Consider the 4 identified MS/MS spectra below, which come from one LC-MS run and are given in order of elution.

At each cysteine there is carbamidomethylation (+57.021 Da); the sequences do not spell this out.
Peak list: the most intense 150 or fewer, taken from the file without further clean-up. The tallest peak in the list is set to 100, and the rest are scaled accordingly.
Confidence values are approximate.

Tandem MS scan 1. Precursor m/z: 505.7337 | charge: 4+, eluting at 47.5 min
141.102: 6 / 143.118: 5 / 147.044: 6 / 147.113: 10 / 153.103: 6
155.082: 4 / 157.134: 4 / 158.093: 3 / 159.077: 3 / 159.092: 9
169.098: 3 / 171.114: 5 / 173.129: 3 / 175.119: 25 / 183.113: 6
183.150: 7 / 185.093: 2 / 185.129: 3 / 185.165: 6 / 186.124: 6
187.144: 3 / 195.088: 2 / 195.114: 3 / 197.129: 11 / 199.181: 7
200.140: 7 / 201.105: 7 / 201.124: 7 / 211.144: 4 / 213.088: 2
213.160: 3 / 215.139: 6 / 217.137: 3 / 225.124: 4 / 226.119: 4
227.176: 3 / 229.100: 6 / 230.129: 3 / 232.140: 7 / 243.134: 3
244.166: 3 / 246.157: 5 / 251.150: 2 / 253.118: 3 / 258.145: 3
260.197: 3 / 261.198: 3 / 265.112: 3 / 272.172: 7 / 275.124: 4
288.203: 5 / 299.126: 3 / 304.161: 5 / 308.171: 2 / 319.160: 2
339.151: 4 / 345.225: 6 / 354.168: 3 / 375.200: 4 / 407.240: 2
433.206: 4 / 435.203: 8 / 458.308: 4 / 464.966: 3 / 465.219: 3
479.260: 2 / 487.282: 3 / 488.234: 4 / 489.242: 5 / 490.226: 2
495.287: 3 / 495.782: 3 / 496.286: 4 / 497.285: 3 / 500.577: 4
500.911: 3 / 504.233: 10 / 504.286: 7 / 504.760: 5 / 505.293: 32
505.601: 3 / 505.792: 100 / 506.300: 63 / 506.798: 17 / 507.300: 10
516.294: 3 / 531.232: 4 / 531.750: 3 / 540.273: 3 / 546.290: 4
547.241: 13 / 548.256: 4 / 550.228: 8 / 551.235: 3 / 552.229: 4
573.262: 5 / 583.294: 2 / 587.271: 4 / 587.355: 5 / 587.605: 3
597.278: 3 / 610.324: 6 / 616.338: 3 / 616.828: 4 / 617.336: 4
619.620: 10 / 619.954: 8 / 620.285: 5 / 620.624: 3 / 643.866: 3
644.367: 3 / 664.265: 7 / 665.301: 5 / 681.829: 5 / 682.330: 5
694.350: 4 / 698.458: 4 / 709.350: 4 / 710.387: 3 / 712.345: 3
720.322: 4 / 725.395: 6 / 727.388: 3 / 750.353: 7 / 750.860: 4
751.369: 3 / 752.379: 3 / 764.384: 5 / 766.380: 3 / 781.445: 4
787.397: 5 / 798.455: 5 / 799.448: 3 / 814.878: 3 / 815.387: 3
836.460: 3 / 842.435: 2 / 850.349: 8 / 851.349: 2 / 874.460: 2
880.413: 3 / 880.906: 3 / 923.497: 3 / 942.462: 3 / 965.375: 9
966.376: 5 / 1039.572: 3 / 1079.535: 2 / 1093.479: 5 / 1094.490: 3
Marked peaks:
158.093 → y(1)-NH3
159.092 → imm(W)
175.119 → y(1)
304.161 → y(2)
308.171 → int(HGI)
407.240 → int(HGIV)
435.203 → y(3)
464.966 → y(15)++++
465.219 → y(15)++++ isotope
500.577 → y(12)+++
500.911 → y(12)+++ isotope
547.241 → y(8)++
550.228 → y(4)
551.235 → y(4) isotope
587.271 → y(14)+++
587.605 → y(14)+++ isotope
619.620 → y(15)+++
619.954 → y(15)+++ isotope
620.285 → y(15)+++ 2nd isotope
620.624 → y(15)+++ 3rd isotope
664.265 → y(5)
681.829 → y(11)++
682.330 → y(11)++ isotope
750.353 → y(12)++
750.860 → y(12)++ isotope
814.878 → y(13)++
815.387 → y(13)++ isotope
850.349 → y(6)
851.349 → y(6) isotope
880.413 → y(14)++
965.375 → y(7)
966.376 → y(7) isotope
1093.479 → y(8)
1094.490 → y(8) isotope
Best match: YPMEHGIVKDWNDMER (confidence 99%)
PTMs: none
Precursor error: +3.9 ppm
Stretches of unproven order: G6-V8

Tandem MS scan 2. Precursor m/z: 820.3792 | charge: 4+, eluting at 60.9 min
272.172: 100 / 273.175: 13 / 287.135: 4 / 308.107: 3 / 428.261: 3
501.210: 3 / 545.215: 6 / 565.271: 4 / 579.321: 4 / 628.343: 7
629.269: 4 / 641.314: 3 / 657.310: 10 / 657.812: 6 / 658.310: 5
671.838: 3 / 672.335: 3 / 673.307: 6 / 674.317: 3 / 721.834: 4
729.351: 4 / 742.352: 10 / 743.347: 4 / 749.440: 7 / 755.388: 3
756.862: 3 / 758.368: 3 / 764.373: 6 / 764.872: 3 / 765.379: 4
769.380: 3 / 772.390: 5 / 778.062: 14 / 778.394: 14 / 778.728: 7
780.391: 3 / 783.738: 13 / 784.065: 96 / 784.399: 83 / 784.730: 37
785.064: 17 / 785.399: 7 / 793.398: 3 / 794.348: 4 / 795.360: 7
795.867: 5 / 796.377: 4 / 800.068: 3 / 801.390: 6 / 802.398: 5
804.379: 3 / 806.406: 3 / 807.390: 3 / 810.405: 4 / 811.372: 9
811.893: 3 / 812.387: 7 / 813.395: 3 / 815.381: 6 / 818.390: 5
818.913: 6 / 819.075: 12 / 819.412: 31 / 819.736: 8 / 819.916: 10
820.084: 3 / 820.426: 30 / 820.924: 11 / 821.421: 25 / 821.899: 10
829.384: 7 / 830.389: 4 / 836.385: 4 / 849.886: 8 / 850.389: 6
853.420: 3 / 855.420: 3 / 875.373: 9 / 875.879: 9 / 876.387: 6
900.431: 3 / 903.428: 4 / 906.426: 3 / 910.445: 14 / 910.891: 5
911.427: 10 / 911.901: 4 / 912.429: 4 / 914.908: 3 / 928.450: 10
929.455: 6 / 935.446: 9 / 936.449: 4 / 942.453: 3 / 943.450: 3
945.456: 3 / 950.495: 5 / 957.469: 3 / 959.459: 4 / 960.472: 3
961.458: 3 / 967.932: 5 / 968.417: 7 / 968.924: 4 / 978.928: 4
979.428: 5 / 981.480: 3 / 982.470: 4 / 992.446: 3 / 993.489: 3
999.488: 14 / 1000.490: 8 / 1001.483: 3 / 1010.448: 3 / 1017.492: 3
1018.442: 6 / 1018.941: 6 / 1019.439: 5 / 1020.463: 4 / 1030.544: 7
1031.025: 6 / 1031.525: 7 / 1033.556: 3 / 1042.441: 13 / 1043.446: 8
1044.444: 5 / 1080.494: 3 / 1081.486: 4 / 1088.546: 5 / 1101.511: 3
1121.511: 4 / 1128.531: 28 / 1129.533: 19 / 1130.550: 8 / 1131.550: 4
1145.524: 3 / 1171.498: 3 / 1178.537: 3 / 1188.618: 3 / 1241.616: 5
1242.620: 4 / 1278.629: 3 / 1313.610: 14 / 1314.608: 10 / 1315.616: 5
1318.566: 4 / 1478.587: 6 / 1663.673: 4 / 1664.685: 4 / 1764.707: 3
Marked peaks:
272.172 → y(2)
273.175 → y(2) isotope
287.135 → int(TNA)
501.210 → b(4)
565.271 → y(9)-H2O++
629.269 → b(5)
657.310 → y(5)-H2O
658.310 → y(5)-H2O isotope
671.838 → b(12)++
672.335 → b(12)++ isotope
742.352 → b(6)
764.373 → b(14)++
764.872 → b(14)++ isotope
765.379 → b(14)++ 2nd isotope
801.390 → a(7)
802.398 → a(7) isotope
811.372 → b(7)-H2O
829.384 → b(7)
830.389 → b(7) isotope
910.445 → b(8)-H2O
911.427 → b(24)+++
928.450 → b(8)
929.455 → b(8) isotope
981.480 → b(9)-H2O
982.470 → b(9)-NH3
999.488 → b(9)
1000.490 → b(9) isotope
1010.448 → y(17)-H2O++
1128.531 → b(10)
1129.533 → b(10) isotope
1178.537 → b(21)-H2O++
1241.616 → b(11)
1242.620 → b(11) isotope
Best match: AYHEQLSVAEITNACFEPANQMVKCDPR (confidence 90%)
PTMs: only the fixed ones
Precursor error: -2.4 ppm
Stretches of unproven order: A1-E4, N13-A14, C15-K24, C25-D26, P27-R28

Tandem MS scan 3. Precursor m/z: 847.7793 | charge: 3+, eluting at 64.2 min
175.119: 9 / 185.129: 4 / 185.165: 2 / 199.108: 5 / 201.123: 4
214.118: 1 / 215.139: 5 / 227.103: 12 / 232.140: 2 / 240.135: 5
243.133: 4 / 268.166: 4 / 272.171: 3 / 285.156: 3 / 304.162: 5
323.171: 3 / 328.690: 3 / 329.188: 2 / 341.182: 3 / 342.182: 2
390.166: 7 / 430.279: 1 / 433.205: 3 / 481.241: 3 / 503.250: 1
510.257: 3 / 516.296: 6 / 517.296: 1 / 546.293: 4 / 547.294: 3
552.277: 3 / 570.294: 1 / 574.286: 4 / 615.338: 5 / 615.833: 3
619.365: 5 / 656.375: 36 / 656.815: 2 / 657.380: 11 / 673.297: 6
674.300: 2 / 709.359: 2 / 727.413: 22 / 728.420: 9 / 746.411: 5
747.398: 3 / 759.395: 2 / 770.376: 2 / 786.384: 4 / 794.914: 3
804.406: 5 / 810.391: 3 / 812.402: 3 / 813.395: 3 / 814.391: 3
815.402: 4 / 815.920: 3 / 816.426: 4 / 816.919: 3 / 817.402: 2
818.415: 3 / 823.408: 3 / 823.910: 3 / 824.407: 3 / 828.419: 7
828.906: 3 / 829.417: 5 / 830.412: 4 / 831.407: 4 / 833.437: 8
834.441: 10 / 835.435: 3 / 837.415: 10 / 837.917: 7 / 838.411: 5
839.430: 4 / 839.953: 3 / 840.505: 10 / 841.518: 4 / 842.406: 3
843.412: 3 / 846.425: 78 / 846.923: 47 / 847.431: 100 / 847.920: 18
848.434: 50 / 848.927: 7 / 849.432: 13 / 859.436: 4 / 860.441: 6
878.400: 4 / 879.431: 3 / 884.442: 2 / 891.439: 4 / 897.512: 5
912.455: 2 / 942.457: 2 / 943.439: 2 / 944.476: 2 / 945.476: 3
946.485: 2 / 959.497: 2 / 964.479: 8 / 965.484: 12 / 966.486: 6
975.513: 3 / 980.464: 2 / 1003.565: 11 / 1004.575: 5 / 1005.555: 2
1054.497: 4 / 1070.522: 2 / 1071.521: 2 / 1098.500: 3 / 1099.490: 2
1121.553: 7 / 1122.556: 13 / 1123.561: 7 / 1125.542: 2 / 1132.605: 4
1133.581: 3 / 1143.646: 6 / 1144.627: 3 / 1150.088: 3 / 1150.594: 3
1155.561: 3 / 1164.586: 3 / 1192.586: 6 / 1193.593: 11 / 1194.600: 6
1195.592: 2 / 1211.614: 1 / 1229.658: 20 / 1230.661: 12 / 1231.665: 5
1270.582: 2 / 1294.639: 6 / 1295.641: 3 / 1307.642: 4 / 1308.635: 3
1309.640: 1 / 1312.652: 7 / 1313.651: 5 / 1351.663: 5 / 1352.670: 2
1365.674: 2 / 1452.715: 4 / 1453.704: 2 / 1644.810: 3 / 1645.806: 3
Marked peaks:
175.119 → y(1)
215.139 → a(2)
232.140 → y(2)
243.133 → b(2)
285.156 → int(NGL)
328.690 → y(6)++
329.188 → a(3)
390.166 → int(PEY)
430.279 → y(4)
503.250 → int(PEYL)
510.257 → b(5)-NH3
574.286 → int(PEYLA)
615.338 → y(11)++
656.375 → y(6)
657.380 → y(6) isotope
727.413 → y(7)
728.420 → y(7) isotope
814.391 → y(15)-NH3++
840.505 → y(8)
842.406 → b(15)-H2O++
897.512 → b(8)
942.457 → y(17)-H2O++
1003.565 → y(9)
1004.575 → y(9) isotope
1132.605 → y(10)
1150.088 → y(21)++
1150.594 → y(21)++ isotope
1193.593 → b(11)-H2O
1194.600 → b(11)-H2O isotope
1211.614 → b(11)
1229.658 → y(11)
1230.661 → y(11) isotope
1231.665 → y(11) 2nd isotope
1294.639 → b(12)-H2O
1295.641 → b(12)-H2O isotope
1312.652 → b(12)
1313.651 → b(12) isotope
1644.810 → y(15)
1645.806 → y(15) isotope
Best match: LENGLIKEPCGTPEYLAPEVVGR (confidence 90%)
PTMs: only the fixed ones
Precursor error: +8.5 ppm
Stretches of unproven order: L1-E2, N3-E8, P9-G11, P18-E19

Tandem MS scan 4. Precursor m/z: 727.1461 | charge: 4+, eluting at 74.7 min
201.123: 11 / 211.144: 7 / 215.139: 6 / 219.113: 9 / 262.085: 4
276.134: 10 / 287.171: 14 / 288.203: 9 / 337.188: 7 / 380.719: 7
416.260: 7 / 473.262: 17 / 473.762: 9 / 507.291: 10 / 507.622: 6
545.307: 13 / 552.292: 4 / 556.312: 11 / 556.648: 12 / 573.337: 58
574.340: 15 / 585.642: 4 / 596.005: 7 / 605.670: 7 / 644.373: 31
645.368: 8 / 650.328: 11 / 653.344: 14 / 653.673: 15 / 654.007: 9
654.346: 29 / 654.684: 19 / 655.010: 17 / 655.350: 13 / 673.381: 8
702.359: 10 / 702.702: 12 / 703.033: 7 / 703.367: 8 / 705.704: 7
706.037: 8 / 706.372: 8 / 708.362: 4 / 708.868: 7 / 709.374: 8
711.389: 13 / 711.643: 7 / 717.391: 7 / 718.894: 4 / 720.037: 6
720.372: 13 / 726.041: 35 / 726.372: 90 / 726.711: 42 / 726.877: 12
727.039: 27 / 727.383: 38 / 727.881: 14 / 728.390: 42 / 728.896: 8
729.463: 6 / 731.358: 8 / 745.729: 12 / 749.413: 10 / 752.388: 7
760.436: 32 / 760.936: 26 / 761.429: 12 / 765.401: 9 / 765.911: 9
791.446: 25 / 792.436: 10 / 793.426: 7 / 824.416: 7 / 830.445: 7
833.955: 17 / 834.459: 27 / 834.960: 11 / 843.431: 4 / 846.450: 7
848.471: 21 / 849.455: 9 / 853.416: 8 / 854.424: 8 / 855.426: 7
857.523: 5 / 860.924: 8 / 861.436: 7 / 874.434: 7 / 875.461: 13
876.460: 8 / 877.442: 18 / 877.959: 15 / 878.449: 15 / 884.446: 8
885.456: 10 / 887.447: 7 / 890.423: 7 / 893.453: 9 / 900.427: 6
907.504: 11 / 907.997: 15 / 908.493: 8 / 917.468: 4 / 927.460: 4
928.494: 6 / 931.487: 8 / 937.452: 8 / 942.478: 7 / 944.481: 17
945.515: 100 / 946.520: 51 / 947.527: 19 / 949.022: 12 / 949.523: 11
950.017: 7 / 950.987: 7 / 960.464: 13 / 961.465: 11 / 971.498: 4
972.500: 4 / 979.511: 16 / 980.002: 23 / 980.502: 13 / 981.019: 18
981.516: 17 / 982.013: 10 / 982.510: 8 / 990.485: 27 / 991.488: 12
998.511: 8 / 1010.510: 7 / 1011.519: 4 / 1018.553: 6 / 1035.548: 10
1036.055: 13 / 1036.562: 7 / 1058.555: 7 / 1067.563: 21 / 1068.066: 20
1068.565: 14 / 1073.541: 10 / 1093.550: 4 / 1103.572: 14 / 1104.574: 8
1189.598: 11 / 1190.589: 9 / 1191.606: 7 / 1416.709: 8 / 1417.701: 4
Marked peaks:
276.134 → int(GFA)
287.171 → y(5)++
337.188 → b(6)++
473.262 → y(9)++
473.762 → y(9)++ isotope
507.291 → b(13)+++
507.622 → b(13)+++ isotope
556.312 → b(14)+++
556.648 → b(14)+++ isotope
573.337 → y(5)
574.340 → y(5) isotope
644.373 → y(6)
654.346 → b(16)+++
654.684 → b(16)+++ isotope
673.381 → b(6)
705.704 → b(18)+++
706.037 → b(18)+++ isotope
706.372 → b(18)+++ 2nd isotope
760.436 → b(13)++
760.936 → b(13)++ isotope
791.446 → y(7)
830.445 → y(8)-H2O
833.955 → b(14)++
834.459 → b(14)++ isotope
834.960 → b(14)++ 2nd isotope
848.471 → y(8)
907.504 → b(15)++
907.997 → b(15)++ isotope
908.493 → b(15)++ 2nd isotope
928.494 → y(9)-NH3
945.515 → y(9)
946.520 → y(9) isotope
947.527 → y(9) 2nd isotope
972.500 → b(16)-NH3++
981.019 → b(16)++
981.516 → b(16)++ isotope
982.013 → b(16)++ 2nd isotope
982.510 → b(16)++ 3rd isotope
1010.510 → y(17)-NH3++
1058.555 → y(18)-H2O++
1067.563 → y(18)++
1068.066 → y(18)++ isotope
1068.565 → y(18)++ 2nd isotope
Best match: KLAVNM(+15.99)VPFPRLHFFM(+15.99)PGFAPLTSR (confidence 90%)
PTMs: oxidation on M6 and oxidation on M16
Precursor error: +8.9 ppm
Stretches of unproven order: K1-M6, P8-H13, P21-R25

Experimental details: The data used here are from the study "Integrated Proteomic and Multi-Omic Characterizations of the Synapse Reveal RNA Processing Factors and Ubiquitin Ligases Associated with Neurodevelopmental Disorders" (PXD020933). Organisms in this study: Homo sapiens and Mus musculus. Sample conditions: strain: hiPSC-derived induced neurons; material: induced neurons; time: 3 weeks; extract: postsynaptic density fraction. Proteins were subjected to digestion with trypsin. For these measurements the instrument was Q Exactive and fragmentation was done by HCD.